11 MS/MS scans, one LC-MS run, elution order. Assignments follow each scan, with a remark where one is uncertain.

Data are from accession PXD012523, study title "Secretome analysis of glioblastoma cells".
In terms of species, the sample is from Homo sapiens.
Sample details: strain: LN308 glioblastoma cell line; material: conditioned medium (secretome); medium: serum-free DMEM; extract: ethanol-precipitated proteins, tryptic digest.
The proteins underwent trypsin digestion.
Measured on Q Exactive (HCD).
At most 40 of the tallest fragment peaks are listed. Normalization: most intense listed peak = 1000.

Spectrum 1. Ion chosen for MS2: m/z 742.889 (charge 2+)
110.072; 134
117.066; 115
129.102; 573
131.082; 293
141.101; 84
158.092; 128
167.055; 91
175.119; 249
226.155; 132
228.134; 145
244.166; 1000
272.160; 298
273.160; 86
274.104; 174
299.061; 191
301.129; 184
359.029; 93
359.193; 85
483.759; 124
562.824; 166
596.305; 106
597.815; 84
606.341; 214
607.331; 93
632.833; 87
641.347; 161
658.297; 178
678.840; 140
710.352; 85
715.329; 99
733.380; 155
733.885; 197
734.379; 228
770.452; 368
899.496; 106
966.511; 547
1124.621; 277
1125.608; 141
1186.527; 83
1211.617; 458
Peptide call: (+57.02)-SESPKEPEQLRK (prob. 25%) or SE(+57.02)SPKEPEQLRK (prob. 10%)
The fragments leave the site open.
Matched peaks (best match): 117.066 (a1), 129.102 (y1-H2O), 274.104 (b2), 562.824 (y9++), 606.341 (y10++), 715.329 (b6), 733.885 (parent-H2O++), 734.379 (parent-NH3++), 770.452 (y6), 899.496 (y7)

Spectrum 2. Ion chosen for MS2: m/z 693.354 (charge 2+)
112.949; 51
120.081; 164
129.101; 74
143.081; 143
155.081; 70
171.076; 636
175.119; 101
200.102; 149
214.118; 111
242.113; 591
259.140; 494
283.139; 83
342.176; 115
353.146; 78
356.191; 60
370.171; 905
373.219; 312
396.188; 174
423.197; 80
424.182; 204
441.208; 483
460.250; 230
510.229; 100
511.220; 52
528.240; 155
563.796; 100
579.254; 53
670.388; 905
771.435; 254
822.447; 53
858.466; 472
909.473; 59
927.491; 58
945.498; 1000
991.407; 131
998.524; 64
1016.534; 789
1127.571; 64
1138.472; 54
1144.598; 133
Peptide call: (+26.02)-SGAQASSTPLSPTR (prob. 85%)
Monoisotopic mass: 1384.6947 Da | Bonds covered: 10 of 13 | From protein: Prelamin-A/C (LMNA, P02545)
Matched peaks: 143.081 (a2), 171.076 (b2), 175.119 (y1), 200.102 (internal AQ), 214.118 (a3), 242.113 (b3), 259.140 (y2-NH3), 342.176 (a4), 353.146 (b4-NH3), 356.191 (y3-NH3), 370.171 (b4), 373.219 (y3), 423.197 (b5-H2O), 424.182 (b5-NH3), 441.208 (b5), 460.250 (y4), 510.229 (b6-H2O), 528.240 (b6), 563.796 (y11-H2O++), 670.388 (y6), 771.435 (y7), 858.466 (y8), 927.491 (y9-H2O), 945.498 (y9), 998.524 (y10-H2O), 1016.534 (y10), 1127.571 (y11-NH3), 1144.598 (y11)

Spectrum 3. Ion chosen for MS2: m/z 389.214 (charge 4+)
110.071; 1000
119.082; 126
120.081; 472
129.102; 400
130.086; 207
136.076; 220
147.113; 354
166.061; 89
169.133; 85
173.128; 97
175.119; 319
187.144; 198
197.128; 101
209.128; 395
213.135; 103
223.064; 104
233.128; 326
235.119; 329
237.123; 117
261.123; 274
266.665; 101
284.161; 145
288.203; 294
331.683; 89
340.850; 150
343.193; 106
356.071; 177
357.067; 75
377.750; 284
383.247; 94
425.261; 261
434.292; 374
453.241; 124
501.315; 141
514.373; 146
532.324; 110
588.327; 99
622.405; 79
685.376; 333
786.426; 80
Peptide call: (+26.02)-LGSLHPHTPYHIR (prob. 85%)
Monoisotopic mass: 1552.8263 Da | Bonds covered: 9 of 12 | From protein: Tyrosine-protein kinase receptor UFO (AXL, P30530)
Matched peaks: 110.071 (immonium H), 136.076 (immonium Y), 169.133 (a2), 175.119 (y1), 197.128 (b2), 213.135 (y3++), 284.161 (b3), 288.203 (y2), 340.850 (y8+++), 343.193 (y5++), 425.261 (y3), 453.241 (y11+++), 588.327 (y4), 685.376 (y5), 786.426 (y6)

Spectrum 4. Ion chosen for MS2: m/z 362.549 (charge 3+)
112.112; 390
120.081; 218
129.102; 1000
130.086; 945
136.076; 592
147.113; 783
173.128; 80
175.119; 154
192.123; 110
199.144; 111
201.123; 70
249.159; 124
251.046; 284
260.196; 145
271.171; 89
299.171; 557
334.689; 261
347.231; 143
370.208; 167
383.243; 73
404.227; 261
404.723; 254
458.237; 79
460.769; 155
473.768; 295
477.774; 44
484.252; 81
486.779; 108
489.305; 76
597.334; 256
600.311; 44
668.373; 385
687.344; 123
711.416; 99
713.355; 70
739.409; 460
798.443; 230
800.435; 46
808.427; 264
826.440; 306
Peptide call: (+26.02)-ISRVDAASLK (prob. 80%)
Matched peaks: 112.112 (a1), 129.102 (y1-H2O), 130.086 (y1-NH3), 147.113 (y1), 192.123 (b3++), 199.144 (a2), 201.123 (y4-NH3++), 260.196 (y2), 299.171 (b5++), 334.689 (b6++), 347.231 (y3), 370.208 (b7++), 383.243 (b3), 404.723 (b8-H2O++), 458.237 (internal SRVD), 473.768 (y9++), 489.305 (y5), 597.334 (b5), 668.373 (b6), 711.416 (a7), 739.409 (b7), 798.443 (a8), 808.427 (b8-H2O), 826.440 (b8)

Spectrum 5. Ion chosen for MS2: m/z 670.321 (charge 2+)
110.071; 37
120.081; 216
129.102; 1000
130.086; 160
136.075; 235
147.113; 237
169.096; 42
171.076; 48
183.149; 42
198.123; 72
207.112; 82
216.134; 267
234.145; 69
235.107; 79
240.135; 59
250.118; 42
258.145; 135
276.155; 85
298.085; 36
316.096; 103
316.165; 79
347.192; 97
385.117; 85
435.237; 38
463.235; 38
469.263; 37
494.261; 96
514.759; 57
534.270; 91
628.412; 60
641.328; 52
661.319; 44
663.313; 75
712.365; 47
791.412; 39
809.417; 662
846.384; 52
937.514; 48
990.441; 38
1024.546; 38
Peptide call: C(+39.99)ATSKPAFFAEK (prob. 70%)
Matched peaks: 120.081 (immonium F), 129.102 (y1-H2O), 130.086 (y1-NH3), 147.113 (y1), 169.096 (internal PA), 198.123 (internal SK-H2O), 216.134 (internal SK), 258.145 (y2-H2O), 276.155 (y2), 298.085 (b3-H2O), 316.096 (b3), 316.165 (internal PAF), 347.192 (y3), 385.117 (b4-H2O), 463.235 (internal PAFF), 469.263 (y8++), 494.261 (y4), 534.270 (internal PAFFA), 641.328 (y5), 661.319 (parent-H2O++), 663.313 (internal PAFFAE), 712.365 (y6), 791.412 (y7-H2O), 809.417 (y7), 846.384 (b8), 937.514 (y8), 1024.546 (y9)

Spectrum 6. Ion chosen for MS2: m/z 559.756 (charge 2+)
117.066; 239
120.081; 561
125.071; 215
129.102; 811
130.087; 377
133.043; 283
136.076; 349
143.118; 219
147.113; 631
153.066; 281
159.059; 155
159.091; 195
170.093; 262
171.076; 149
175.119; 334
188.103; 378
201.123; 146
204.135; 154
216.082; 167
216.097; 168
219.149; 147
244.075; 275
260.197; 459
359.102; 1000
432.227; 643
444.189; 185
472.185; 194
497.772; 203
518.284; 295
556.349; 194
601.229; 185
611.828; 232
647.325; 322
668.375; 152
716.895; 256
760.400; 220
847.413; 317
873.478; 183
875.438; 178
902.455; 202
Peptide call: (+26.02)-C(+57.02)GDLEEELK (prob. 90%)
Monoisotopic mass: 1117.4961 Da | Bonds covered: 6 of 8
Matched peaks: 129.102 (y1-H2O), 130.087 (y1-NH3), 133.043 (immonium C(cam)), 147.113 (y1), 159.059 (a1), 216.082 (a2), 244.075 (b2), 260.197 (y2), 359.102 (b3), 444.189 (a4), 472.185 (b4), 518.284 (y4), 601.229 (b5), 647.325 (y5), 875.438 (y7)

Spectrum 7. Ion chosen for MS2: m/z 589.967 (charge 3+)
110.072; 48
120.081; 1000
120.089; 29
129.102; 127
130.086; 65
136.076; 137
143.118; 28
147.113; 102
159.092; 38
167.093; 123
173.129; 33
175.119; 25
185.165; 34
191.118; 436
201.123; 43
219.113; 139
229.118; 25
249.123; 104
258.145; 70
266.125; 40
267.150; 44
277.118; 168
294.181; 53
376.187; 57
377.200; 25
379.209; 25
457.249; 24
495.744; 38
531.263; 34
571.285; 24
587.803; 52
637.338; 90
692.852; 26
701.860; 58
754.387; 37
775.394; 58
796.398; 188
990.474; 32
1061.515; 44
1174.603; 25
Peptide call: AFFEVLAH(+57.02)PQNYFK (prob. 90%)
Elemental formula: C86H118N20O21 | Monoisotopic mass: 1766.8780 Da | Bonds covered: 11 of 13 | From protein: Signal peptide, CUB and EGF-like domain-containing protein 3 (SCUBE3, Q8IX30)
Matched peaks: 110.072 (immonium H), 120.081 (immonium F), 129.102 (y1-H2O), 130.086 (y1-NH3), 136.076 (immonium Y), 147.113 (y1), 191.118 (a2), 201.123 (internal EV-CO), 219.113 (b2), 229.118 (internal EV), 249.123 (internal FE-CO), 266.125 (internal AH(+57.02)), 277.118 (internal FE), 294.181 (y2), 376.187 (internal FEV), 379.209 (internal LAH(+57.02)), 457.249 (y3), 495.744 (y7++), 531.263 (y8++), 571.285 (y4), 587.803 (y9++), 637.338 (y10++), 692.852 (y11-H2O++), 701.860 (y11++), 775.394 (y12++), 796.398 (y6), 990.474 (y7), 1061.515 (y8), 1174.603 (y9)

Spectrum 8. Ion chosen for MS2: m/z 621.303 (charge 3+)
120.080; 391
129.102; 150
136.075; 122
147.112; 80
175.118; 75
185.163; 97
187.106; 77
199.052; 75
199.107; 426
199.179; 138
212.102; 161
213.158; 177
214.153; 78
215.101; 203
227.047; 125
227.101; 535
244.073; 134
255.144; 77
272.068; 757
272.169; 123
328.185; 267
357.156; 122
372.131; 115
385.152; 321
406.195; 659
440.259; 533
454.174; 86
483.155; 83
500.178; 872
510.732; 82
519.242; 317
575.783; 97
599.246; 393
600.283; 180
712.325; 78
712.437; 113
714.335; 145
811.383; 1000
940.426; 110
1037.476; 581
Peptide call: C(+57.02)Q(-17.03)LDVLLPEPNC(+57.02)PAPR (prob. 75%)
Matched peaks: 175.118 (y1), 185.163 (internal VL-CO), 187.106 (internal DV-CO), 199.107 (internal PE-CO), 212.102 (internal PN), 213.158 (internal VL), 215.101 (internal DV), 227.101 (internal PE), 244.073 (a2), 255.144 (y2-NH3), 272.068 (b2), 272.169 (y2), 328.185 (internal LDV), 357.156 (a3), 372.131 (internal PNC(+57.02)), 385.152 (b3), 406.195 (y7++), 440.259 (y4), 483.155 (b4-NH3), 500.178 (b4), 510.732 (y9-NH3++), 519.242 (y9++), 575.783 (y10++), 599.246 (b5), 600.283 (y5), 712.325 (b6), 714.335 (y6), 811.383 (y7), 940.426 (y8), 1037.476 (y9)

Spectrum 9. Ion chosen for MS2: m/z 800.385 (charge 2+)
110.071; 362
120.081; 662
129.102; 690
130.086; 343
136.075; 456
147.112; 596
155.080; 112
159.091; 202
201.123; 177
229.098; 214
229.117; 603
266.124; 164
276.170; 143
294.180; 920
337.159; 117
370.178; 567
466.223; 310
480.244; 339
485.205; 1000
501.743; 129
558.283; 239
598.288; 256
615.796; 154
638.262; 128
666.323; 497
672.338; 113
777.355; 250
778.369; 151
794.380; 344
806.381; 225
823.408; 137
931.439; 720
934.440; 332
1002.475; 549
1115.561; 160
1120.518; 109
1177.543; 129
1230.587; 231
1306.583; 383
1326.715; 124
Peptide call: C(+39.99)ILDLAHQWGEFK (prob. 75%)
Matched peaks: 110.071 (immonium H), 120.081 (immonium F), 129.102 (y1-H2O), 130.086 (y1-NH3), 147.112 (y1), 159.091 (immonium W), 201.123 (internal LD-CO), 229.098 (a2), 229.117 (internal LD), 266.124 (internal HQ), 276.170 (y2-H2O), 294.180 (y2), 337.159 (internal AHQ), 370.178 (b3), 466.223 (y7++), 480.244 (y4), 485.205 (b4), 501.743 (y8++), 558.283 (y9++), 598.288 (b5), 615.796 (y10++), 666.323 (y5), 672.338 (y11++), 777.355 (y6-NH3), 794.380 (y6), 806.381 (b7), 931.439 (y7), 934.440 (b8), 1002.475 (y8), 1115.561 (y9), 1120.518 (b9), 1177.543 (b10), 1230.587 (y10), 1306.583 (b11)

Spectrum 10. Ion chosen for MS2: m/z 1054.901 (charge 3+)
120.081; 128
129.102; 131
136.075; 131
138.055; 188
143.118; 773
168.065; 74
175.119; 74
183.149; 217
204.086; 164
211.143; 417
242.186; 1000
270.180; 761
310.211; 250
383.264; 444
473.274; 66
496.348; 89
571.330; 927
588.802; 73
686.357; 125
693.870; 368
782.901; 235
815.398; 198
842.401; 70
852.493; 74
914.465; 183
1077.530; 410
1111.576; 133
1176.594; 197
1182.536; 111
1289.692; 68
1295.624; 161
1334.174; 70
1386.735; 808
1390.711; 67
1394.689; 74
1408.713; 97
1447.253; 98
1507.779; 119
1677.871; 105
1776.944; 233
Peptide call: (+57.02)-IVLLDESFHPLNELVPLVYVEDPKGNR (prob. 70%)
Matched peaks: 120.081 (immonium F), 136.075 (immonium Y), 143.118 (a1), 175.119 (y1), 183.149 (internal PL-CO), 211.143 (internal PL), 242.186 (a2), 270.180 (b2), 310.211 (internal LVP), 383.264 (b3), 473.274 (internal PLVY), 496.348 (b4), 571.330 (y5), 588.802 (y10++), 686.357 (y6), 693.870 (y12++), 782.901 (b13++), 815.398 (y7), 914.465 (y8), 1077.530 (y9), 1111.576 (b9), 1176.594 (y10), 1289.692 (y11), 1334.174 (y23++), 1386.735 (y12), 1390.711 (y24++), 1447.253 (y25++), 1677.871 (b14), 1776.944 (b15)

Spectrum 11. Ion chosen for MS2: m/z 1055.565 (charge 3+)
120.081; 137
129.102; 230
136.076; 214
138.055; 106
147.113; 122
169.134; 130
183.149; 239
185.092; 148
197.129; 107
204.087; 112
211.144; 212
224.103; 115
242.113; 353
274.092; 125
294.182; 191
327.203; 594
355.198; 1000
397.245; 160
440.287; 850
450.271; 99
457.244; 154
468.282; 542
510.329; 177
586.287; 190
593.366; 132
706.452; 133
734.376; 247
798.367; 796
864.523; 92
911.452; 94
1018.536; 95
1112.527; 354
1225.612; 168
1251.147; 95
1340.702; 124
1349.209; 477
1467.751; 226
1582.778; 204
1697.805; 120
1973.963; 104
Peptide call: LPSGLPVSLLTLYLDN(+0.98)NKISNIPDEYFK (prob. 98%)
Elemental formula: C147H230N32O45 | Monoisotopic mass: 3163.6693 Da | Bonds covered: 17 of 27 | From protein: Lumican (LUM, P51884)
Matched peaks: 120.081 (immonium F), 129.102 (y1-H2O), 136.076 (immonium Y), 147.113 (y1), 169.134 (internal PV-CO), 183.149 (a2), 185.092 (internal PS), 197.129 (internal PV), 211.144 (b2), 224.103 (internal PSG-H2O), 242.113 (internal PSG), 294.182 (y2), 327.203 (a4), 355.198 (b4), 397.245 (internal LPVS), 440.287 (a5), 450.271 (b5-H2O), 457.244 (y3), 468.282 (b5), 510.329 (internal PVSLL), 586.287 (y4), 734.376 (y12++), 798.367 (y6), 864.523 (b9), 911.452 (y7), 1112.527 (y9), 1225.612 (y10), 1251.147 (y21++), 1340.702 (y23-NH3++), 1349.209 (y23++), 1467.751 (y12), 1582.778 (y13), 1697.805 (y14), 1973.963 (y16)